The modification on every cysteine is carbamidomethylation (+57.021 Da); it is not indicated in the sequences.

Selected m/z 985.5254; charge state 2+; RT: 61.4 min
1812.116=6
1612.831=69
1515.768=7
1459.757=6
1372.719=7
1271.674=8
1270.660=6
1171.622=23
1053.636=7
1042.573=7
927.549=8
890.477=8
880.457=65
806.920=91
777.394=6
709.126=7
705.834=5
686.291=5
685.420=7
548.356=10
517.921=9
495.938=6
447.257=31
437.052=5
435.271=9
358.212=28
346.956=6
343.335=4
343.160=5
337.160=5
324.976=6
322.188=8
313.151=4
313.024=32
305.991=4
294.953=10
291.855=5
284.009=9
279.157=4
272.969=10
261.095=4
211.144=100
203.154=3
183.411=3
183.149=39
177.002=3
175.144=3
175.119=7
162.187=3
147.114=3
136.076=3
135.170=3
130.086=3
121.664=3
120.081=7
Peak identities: y1 = 175.12, y2 = 322.19, y3 = 435.27, y4 = 548.36, y5 = 685.42, y7 = 927.55, y8 = 1042.57, y9 = 1171.62, y13 = 1515.77, y14 = 1612.83, y14²⁺ = 806.92, y15²⁺ = 880.46, b2 = 211.14, b3 = 358.21, a2 = 183.15, int PGST = 343.16, F immonium = 120.08
First choice: PLFPGSTVEDELHLIFR, 99%
PTMs: none
Molecular formula: C92H140N22O26
Theoretical neutral mass: 1969.0309 Da
Error: +2.7 ppm
Share of listed intensity explained: 66%
Species: Homo sapiens
Stretches of unproven order: P1-L2, G5-V8, E11-L12

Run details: The sample comes from Homo sapiens. The protease used was trypsin. MS2 fragmentation method: HCD.